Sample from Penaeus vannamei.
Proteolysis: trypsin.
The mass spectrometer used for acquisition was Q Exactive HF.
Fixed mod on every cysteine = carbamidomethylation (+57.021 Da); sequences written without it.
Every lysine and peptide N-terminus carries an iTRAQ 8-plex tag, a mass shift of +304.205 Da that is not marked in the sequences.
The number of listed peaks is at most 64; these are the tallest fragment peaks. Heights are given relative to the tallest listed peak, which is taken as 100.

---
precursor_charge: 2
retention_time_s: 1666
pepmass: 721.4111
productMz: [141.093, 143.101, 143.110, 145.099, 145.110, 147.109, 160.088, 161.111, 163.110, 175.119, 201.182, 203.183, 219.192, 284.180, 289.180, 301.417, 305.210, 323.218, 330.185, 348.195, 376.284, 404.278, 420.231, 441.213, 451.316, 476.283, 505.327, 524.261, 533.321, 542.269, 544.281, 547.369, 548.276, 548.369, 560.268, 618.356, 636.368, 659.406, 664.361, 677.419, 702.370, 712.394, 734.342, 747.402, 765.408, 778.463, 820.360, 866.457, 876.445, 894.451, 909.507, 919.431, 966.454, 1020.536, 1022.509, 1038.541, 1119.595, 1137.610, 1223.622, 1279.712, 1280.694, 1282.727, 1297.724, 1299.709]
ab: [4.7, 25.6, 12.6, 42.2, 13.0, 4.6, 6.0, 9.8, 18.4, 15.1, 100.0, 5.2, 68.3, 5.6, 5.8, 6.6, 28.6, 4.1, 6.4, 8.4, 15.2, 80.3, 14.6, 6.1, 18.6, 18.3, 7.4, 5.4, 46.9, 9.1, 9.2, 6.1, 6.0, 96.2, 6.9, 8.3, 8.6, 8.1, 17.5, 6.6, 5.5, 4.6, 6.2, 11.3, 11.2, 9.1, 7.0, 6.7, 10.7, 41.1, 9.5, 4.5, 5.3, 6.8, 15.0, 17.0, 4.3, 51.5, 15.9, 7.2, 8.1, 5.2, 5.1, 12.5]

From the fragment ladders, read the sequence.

The precursor at m/z 721.4111, charge 2+, has a neutral mass of 1440.808 Da.

Starting from water plus a proton (19.018), the y series reads from the C-terminus:
y1 451.316: +432.298 = K(+304.21)
y2 548.369: +97.053 = P
y4 778.463: +230.094 = a gap that may be E + T, or M + V (this step gives no order)
y5 909.507: +131.044 = M
y6 1038.541: +129.034 = E
Interval from the last y ion to the full peptide (MH+): 403.27 = V with the terminal +304.21

b ladder, read from the N-terminal end, beginning with a proton (1.007):
b1 404.278: +403.271 = V with the terminal +304.21
b2 533.321: +129.043 = E
b3 664.361: +131.040 = M
b4 765.408: +101.047 = T
b5 894.451: +129.043 = E
Step from the last b ion to MH+ less water: 529.35 = a gap that may be K(+304.21) + P (this step gives no order)

Match = VEMTEPK, mass (calc.) = 1440.811 Da.

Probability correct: 99%
Peak annotations:
| m/z | ion |
|---|---|
| 548.369 | y_2 |
| 404.278 | b_1 |
| 533.321 | b_2 |
| 894.451 | b_5 |
| 305.210 | cleaved tag |
| 451.316 | y_1 |
| 664.361 | b_3 |
| 1038.541 | y_6 |
| 376.284 | a_1 |
| 747.402 | b_4-H2O |
| 765.408 | b_4 |
| 876.445 | b_5-H2O |
| 909.507 | y_5 |
| 778.463 | y_4 |
| 636.368 | a_3 |
| 659.406 | y_3-H2O |
| 505.327 | a_2 |
| 1020.536 | y_6-H2O |
| 866.457 | a_5 |